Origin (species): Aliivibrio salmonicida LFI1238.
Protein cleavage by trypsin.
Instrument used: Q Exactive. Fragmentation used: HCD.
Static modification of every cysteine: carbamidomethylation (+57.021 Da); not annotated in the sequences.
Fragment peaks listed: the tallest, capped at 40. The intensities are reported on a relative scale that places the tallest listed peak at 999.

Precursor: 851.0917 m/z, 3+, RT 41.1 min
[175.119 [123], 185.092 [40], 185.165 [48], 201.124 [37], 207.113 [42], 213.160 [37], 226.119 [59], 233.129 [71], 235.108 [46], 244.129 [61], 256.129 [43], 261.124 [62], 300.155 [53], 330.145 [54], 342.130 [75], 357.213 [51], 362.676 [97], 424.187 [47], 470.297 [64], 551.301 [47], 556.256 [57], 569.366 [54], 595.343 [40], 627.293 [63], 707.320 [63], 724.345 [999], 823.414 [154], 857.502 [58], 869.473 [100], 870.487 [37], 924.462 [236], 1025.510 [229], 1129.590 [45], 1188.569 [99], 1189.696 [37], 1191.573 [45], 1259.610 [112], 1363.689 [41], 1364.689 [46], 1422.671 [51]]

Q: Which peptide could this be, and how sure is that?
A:
1. IDKIVADNPYYAYTTVPASMYR | very strong, 99%

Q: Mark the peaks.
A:
ion	m/z
y1	175.119
int IV-CO	185.165
a2	201.124
int YA-CO	207.113
int IV	213.160
int PY-CO	233.129
int YA	235.108
int DK	244.129
int PAS	256.129
int PY	261.124
b3	357.213
y6^2	362.676
int PYY	424.187
b4	470.297
y4	556.256
b5	569.366
y5	627.293
y6-NH3	707.320
y6	724.345
y7	823.414
b8	869.473
y8	924.462
y9	1025.510
b10	1129.590
y10	1188.569
y11	1259.610
b12	1363.689
b12 isotope	1364.689
y12	1422.671